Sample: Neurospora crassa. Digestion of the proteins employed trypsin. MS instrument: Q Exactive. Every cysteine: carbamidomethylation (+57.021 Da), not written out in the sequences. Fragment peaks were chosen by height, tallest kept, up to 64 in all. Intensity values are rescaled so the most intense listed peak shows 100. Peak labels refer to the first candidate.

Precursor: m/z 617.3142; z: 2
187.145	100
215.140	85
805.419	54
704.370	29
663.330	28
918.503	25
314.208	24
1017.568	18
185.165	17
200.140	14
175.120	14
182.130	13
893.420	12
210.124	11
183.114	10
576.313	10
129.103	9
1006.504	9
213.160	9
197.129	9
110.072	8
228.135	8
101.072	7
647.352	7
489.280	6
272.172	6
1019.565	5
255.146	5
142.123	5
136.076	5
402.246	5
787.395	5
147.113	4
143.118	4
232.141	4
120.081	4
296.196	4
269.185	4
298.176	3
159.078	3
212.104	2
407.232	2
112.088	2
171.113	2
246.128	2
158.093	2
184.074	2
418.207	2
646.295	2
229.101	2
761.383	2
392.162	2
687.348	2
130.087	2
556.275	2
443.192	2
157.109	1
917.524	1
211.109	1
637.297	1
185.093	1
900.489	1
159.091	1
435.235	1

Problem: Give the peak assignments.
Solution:
y1	175.120
y2	272.172
y3	435.235
y5	663.330
y7	893.420
y8	1006.504
b2	228.135
y1-H2O	157.109
y1-NH3	158.093
y2-NH3	255.146
y3-NH3	418.207
b2-H2O	210.124
b2-NH3	211.109
a1	101.072
a2	200.140
R-NH3 immonium	112.088
Y immonium	136.076

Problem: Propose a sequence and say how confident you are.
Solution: QVITEPMYPR
Assignment confidence: 90%

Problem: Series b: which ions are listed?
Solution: b2.

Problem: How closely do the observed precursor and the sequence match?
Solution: Theory gives m/z 617.3184; the error is then -6.9 ppm.